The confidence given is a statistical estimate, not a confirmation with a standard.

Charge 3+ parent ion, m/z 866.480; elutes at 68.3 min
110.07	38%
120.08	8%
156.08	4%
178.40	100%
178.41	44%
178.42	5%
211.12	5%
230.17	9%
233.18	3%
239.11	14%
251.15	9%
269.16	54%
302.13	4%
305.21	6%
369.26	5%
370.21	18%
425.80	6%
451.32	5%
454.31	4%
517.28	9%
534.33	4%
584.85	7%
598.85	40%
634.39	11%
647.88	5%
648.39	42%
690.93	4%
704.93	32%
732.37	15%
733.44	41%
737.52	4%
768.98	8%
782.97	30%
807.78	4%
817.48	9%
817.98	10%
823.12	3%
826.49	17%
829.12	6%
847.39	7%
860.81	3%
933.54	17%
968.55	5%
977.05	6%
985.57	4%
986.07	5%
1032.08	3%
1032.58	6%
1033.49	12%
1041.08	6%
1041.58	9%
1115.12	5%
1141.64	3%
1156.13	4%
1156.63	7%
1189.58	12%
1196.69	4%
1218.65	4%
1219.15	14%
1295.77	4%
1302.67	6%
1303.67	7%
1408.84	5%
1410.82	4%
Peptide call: [TMTpro]-K[TMTpro]LGC[Carbamidomethyl]EVLGVSVDSQFTHL
Match confidence: firm
PTMs: a TMTpro tag on the N-terminus, a TMTpro tag on K1 and carbamidomethylation on C4; Elemental formula: C103[13C]14H191N25[15N]4O34S; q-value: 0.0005; Observed mass: 2596.418 Da; Termini: one end was not made by the enzyme
Peak identities:
110.07	38% imm(H)
120.08	8% imm(F)
156.08	4% ?
178.40	100% ?
178.41	44% ?
178.42	5% ?
211.12	5% internal-TH-CO
230.17	9% ?
233.18	3% ?
239.11	14% internal-TH
251.15	9% y(2)-H2O
269.16	54% y(2)
302.13	4% internal-SVD
305.21	6% cleaved tag
369.26	5% b(1)++
370.21	18% y(3)
425.80	6% b(2)++
451.32	5% ?
454.31	4% b(3)++
517.28	9% y(4)
534.33	4% b(4)++
584.85	7% ?
598.85	40% b(5)++
634.39	11% ?
647.88	5% ?
648.39	42% b(6)++
690.93	4% ?
704.93	32% b(7)++
732.37	15% y(6)
733.44	41% b(8)++
737.52	4% b(1)
768.98	8% ?
782.97	30% b(9)++
807.78	4% ?
817.48	9% b(10)-H2O++
817.98	10% b(10)-H2O++ iso1
823.12	3% ?
826.49	17% b(10)++
829.12	6% ?
847.39	7% y(7)
860.81	3% p-NH3+++
933.54	17% b(12)++
968.55	5% ?
977.05	6% b(13)++
985.57	4% ?
986.07	5% ?
1032.08	3% b(14)-H2O++
1032.58	6% b(14)-H2O++ iso1
1033.49	12% y(9)
1041.08	6% b(14)++
1041.58	9% b(14)++ iso1
1115.12	5% ?
1141.64	3% ?
1156.13	4% b(16)-H2O++
1156.63	7% b(16)-NH3++
1189.58	12% y(11)
1196.69	4% b(5)
1218.65	4% ?
1219.15	14% ?
1295.77	4% b(6)
1302.67	6% y(12)
1303.67	7% y(12) iso1
1408.84	5% b(7)
1410.82	4% ?

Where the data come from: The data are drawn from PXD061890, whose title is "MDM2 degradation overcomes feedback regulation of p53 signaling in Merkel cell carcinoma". The sample derives from Homo sapiens. Peptides were produced with trypsin as the protease. Acquisition: HCD on Orbitrap Fusion Lumos.